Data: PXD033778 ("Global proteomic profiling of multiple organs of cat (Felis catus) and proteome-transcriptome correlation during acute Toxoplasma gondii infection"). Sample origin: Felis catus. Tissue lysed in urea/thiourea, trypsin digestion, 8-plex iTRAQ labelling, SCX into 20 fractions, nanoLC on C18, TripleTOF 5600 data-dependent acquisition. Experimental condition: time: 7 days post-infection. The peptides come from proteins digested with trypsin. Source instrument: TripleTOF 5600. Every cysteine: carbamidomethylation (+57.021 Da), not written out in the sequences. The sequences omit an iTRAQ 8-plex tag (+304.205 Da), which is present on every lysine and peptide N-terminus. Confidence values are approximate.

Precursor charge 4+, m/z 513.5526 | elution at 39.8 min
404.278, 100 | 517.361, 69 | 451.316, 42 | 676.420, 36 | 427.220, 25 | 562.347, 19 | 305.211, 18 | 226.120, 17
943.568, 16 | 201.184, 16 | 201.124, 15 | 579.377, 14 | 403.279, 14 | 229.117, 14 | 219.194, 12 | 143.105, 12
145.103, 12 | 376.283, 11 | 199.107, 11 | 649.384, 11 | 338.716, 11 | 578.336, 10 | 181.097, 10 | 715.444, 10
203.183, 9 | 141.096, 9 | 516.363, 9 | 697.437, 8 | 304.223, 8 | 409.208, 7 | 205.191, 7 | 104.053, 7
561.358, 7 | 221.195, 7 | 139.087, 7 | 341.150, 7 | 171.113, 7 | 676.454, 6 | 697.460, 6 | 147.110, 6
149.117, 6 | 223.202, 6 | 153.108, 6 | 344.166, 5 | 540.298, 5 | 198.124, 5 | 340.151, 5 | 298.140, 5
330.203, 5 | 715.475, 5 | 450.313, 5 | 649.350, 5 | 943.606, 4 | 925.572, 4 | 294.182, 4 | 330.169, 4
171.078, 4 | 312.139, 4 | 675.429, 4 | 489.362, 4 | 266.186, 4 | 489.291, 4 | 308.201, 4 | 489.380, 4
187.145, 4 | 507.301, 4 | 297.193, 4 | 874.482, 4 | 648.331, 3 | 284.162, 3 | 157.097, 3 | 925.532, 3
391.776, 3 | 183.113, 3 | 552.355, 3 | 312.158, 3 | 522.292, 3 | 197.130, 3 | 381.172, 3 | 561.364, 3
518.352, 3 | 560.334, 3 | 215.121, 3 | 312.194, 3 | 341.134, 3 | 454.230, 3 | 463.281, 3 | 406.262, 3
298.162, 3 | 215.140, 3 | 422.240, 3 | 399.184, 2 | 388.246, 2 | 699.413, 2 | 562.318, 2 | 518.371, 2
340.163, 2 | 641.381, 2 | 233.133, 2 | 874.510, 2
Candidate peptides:
1. VLPTIDLSTMPQK, probability 99%
Formula: C78[13C]14H159N21[15N]2O26S
Calculated monoisotopic mass: 2050.1958 Da
Backbone bonds with an ion: 6 of 12
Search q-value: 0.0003
Protein: Titin (TTN, A0ABI8A553)
Residues: 31877-31889
Organism: Felis catus
Neutral mass: 2050.181 Da
Identified fragments: 451.316 [y1], 579.377 [y2], 676.420 [y3], 338.716 [y3^2], 404.278 [b1], 517.361 [b2], 943.568 [b6], 561.364 [y2-H2O], 562.347 [y2-NH3], 330.203 [y3-NH3^2], 376.283 [a1], 489.362 [a2], 171.113 [internal PT-CO], 181.097 [internal PT-H2O], 183.113 [internal LS-H2O], 199.107 [internal PT], 201.124 [internal LS], 229.117 [internal ID], 540.298 [internal PTIDL], 104.053 [immonium M], 305.211 [intact tag]